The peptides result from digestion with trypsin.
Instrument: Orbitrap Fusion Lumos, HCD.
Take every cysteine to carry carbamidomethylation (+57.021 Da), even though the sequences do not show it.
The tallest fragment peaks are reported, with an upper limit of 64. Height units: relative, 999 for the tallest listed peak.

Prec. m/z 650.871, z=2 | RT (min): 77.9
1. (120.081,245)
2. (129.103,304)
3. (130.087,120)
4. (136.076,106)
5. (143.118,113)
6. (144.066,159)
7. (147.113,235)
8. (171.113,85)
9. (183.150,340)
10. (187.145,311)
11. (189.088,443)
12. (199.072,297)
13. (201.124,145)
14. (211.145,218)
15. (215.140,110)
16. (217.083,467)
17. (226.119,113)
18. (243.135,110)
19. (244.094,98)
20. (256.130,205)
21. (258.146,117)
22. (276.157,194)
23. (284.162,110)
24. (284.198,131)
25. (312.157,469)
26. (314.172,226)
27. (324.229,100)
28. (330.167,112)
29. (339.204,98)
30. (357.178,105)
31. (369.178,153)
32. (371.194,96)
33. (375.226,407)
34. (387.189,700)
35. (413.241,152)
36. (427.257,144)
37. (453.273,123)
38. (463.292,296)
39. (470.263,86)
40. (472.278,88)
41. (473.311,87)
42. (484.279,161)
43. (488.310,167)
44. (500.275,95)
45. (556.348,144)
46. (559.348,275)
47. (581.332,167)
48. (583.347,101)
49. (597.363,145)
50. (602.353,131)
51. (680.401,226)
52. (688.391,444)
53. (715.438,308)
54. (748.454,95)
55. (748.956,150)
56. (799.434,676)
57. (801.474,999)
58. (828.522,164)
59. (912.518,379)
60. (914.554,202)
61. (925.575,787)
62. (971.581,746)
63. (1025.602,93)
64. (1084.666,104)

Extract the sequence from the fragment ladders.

The precursor appears at m/z 650.871 with charge 2+; its neutral mass is 1299.727 Da.

y series, C-terminal residue first, counted from water plus a proton (19.018):
y1 147.113: +128.095 = K
y2 276.157: +129.044 = E
y3 375.226: +99.069 = V
y4 488.310: +113.084 = L/I
y5 559.348: +71.038 = A
y6 688.391: +129.043 = E
y7 801.474: +113.083 = L/I
y8 914.554: +113.080 = L/I
y9 971.581: +57.027 = G
y10 1084.666: +113.085 = L/I
Final y -> MH+: 216.07 = possibly D + T, or E + S (order not shown)

In the b series, reading runs from the N-terminus and begins at a proton (1.007):
b2 217.083: +216.076 = possibly D + T, or E + S (order not shown)
b3 330.167: +113.084 = L/I
b4 387.189: +57.022 = G
b5 500.275: +113.086 = L/I

Sequence with mass gaps: <gap 216.076>LGLLEALVEK. Each L may be isoleucine.

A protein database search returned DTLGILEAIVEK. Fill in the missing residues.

DT weighs 216.075, for the gap of 216.076.
Its calculated mass is 1299.729 Da, and the precursor gives 1299.727.

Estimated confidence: high
Peak identities: 129.103 [y1-H2O], 130.087 [y1-NH3], 143.118 [internal-LG-CO], 147.113 [y1], 171.113 [internal-LG], 187.145 [internal-TL-CO], 189.088 [a2], 199.072 [b2-H2O], 215.140 [internal-TL], 217.083 [b2], 243.135 [internal-LE], 258.146 [y2-H2O], 276.157 [y2], 284.198 [internal-LGI], 312.157 [b3-H2O], 314.172 [internal-LEA], 330.167 [b3], 369.178 [b4-H2O], 375.226 [y3], 387.189 [b4], 413.241 [internal-GILE], 427.257 [internal-ILEA], 472.278 [a5], 488.310 [y4], 500.275 [b5], 559.348 [y5], 688.391 [y6], 801.474 [y7], 914.554 [y8], 971.581 [y9], 1084.666 [y10]